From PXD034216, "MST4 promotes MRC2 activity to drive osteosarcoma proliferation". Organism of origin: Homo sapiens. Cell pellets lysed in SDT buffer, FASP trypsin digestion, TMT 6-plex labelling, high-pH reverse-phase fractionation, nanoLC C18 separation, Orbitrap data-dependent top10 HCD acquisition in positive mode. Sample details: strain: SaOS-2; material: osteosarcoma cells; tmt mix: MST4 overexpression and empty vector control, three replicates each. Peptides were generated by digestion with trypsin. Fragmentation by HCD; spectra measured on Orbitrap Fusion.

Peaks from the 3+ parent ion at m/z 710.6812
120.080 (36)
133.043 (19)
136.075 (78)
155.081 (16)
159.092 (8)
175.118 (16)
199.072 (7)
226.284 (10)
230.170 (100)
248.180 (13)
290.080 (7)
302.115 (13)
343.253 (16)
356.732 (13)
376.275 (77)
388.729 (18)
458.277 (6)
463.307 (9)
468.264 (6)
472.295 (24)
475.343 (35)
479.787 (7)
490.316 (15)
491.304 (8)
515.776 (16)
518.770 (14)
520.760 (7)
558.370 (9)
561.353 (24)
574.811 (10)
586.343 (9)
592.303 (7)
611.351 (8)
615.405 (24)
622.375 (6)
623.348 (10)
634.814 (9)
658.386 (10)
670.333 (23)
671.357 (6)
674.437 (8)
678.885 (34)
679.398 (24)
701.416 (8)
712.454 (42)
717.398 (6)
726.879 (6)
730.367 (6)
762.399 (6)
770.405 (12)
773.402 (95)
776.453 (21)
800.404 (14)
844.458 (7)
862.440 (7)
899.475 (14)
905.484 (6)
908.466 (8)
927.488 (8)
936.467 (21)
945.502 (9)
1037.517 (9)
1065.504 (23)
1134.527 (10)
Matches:
1. [TMT6plex]-IEWDYEC[Carbamidomethyl]EPGM[Oxidation]VK[TMT6plex] [99%]
Modified residues: a TMT 6/10/11-plex tag on the N-terminus, carbamidomethylation on C7, oxidation on M11 and a TMT 6/10/11-plex tag on K13; Elemental formula: C89[13C]8H146N18[15N]2O29S2; Calculated mass: 2129.0215 Da; Error: +0.1 ppm; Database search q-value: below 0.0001; Protein match: Kinetochore protein Spc24 (SPC24, Q8NBT2); Residues: 149-161; Observed mass: 2129.022 Da
Identified fragments: {"230.17": "whole tag", "773.40": "b4", "136.08": "imm(Y)", "376.28": "y1", "712.45": "y5-64", "475.34": "y2", "615.41": "y4-64", "472.30": "b2", "679.40": "y4", "1065.50": "b6", "936.47": "b5", "776.45": "y5", "133.04": "imm(C(cam))", "388.73": "y5(2+)", "343.25": "b1", "155.08": "int(PG)", "302.12": "int(WD)", "356.73": "y5-64(2+)", "1037.52": "a6", "908.47": "a5", "159.09": "imm(W)", "290.08": "int(EC[Carbamidomethyl])", "905.48": "y6", "622.38": "y3"}